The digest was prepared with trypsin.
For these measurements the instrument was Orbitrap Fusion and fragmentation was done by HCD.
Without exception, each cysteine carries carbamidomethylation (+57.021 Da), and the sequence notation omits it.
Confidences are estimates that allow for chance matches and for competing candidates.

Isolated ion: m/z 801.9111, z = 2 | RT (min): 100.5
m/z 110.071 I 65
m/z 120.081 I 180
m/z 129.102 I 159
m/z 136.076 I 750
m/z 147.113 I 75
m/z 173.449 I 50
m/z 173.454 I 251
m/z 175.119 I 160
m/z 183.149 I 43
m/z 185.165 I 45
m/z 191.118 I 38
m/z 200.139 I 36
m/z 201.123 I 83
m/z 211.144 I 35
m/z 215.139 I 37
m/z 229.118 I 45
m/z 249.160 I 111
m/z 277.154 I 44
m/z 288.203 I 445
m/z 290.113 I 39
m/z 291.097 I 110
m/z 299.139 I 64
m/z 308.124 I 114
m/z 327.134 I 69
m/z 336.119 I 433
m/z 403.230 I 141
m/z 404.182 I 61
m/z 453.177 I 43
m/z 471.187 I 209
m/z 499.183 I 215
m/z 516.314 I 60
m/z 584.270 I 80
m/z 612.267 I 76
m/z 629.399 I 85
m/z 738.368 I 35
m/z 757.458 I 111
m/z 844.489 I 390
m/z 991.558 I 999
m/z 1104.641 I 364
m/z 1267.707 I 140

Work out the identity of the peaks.
175.119 → y1 +R
288.203 → y2 +I
403.230 → y3 +D
516.314 → y4 +L
629.399 → y5 +L
757.458 → y6 +Q
844.489 → y7 +S
991.558 → y8 +F
1104.641 → y9 +I
1267.707 → y10 +Y
336.119 → b3 +N(deam)GY
499.183 → b4 +Y
612.267 → b5 +I
308.124 → a3
471.187 → a4
584.270 → a5
201.123 → internal-LD-28
229.118 → internal-LD
249.160 → internal-YI-28
277.154 → internal-YI
299.139 → internal-YY-28
327.134 → internal-YY
120.081 → immonium F
136.076 → immonium Y

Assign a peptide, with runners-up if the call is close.
N(deam)GYYIFSQLLDIR (good)

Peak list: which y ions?
y1, y2, y3, y4, y5, y6, y7, y8, y9 and y10.

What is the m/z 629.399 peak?
The signal at m/z 629.399 is annotated y5: the last 5 residues (LLDIR), charge 1+.

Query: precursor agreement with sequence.
Computed m/z 801.9118, giving -0.8 ppm error.